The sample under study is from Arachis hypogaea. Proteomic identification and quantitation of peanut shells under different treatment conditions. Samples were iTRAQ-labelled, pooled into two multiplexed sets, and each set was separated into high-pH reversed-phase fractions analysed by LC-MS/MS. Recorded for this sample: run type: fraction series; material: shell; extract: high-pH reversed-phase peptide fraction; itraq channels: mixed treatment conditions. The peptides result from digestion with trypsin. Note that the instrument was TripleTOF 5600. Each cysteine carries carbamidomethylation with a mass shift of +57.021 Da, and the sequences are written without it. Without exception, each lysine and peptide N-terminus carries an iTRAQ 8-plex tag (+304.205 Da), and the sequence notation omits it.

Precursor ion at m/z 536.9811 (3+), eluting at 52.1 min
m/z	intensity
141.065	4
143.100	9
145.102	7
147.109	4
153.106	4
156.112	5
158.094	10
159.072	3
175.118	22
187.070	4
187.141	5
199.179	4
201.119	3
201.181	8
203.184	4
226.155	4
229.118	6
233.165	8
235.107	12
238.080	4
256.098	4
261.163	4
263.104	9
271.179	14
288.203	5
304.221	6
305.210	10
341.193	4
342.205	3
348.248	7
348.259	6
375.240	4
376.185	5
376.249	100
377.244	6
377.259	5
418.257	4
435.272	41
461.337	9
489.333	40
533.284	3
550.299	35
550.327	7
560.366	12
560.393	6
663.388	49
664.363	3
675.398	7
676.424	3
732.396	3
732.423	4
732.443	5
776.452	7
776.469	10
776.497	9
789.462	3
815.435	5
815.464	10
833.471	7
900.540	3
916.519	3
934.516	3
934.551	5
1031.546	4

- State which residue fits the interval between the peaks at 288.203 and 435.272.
  For a gap of 147.069, the match is phenylalanine (F), with residue mass 147.068.

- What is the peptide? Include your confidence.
    AIADGTLLDFLR, probability 0.99

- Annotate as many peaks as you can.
  175.118 y1, 288.203 y2, 435.272 y3, 550.299 y4, 663.388 y5, 776.469 y6, 934.551 y8, 376.249 b1, 489.333 b2, 560.366 b3, 675.398 b4, 732.423 b5, 833.471 b6, 158.094 y1-NH3, 271.179 y2-NH3, 916.519 y8-H2O, 1031.546 y9-H2O, 815.464 b6-H2O, 348.259 a1, 461.337 a2, 187.070 internal AD, 229.118 internal LD, 235.107 internal DF-CO, 263.104 internal DF, 342.205 internal LLD, 376.185 internal LDF